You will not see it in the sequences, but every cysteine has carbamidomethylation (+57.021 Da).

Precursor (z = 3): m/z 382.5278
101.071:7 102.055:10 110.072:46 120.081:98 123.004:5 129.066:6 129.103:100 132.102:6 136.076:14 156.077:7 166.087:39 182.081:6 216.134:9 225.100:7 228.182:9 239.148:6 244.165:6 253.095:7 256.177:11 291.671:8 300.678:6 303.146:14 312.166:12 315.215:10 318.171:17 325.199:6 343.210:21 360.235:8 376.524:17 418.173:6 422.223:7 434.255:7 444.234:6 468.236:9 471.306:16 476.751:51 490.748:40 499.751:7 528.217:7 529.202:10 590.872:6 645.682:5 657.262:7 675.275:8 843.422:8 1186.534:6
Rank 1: RVSKEQDHF [high]
Modified residues: none; Calculated monoisotopic mass: 1144.5625 Da; Bond coverage: 7 of 8; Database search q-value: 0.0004; Source protein: Beta-adducin (ADD2, P35612); Species: Homo sapiens; Residues the ladder does not order: R1-V2
Fragment annotation: 101.071 imm Q, 102.055 imm E, 110.072 imm H, 120.081 b2-NH3++, 166.087 y1, 216.134 internal SK, 225.100 internal DH-CO, 228.182 a2, 239.148 b2-NH3, 253.095 internal DH, 256.177 b2, 291.671 b5-H2O++, 300.678 b5++, 303.146 y2, 315.215 a3, 325.199 b3-H2O, 343.210 b3, 376.524 p-H2O+++, 418.173 y3, 422.223 b7++, 471.306 b4, 490.748 b8++, 528.217 y4-H2O, 529.202 y4-NH3, 657.262 y5-H2O, 675.275 y5

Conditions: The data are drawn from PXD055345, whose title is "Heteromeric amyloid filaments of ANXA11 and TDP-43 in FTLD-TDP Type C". Organism(s): Homo sapiens. Proteolysis was carried out with chymotrypsin. Instrument and fragmentation method: Q Exactive Plus, HCD.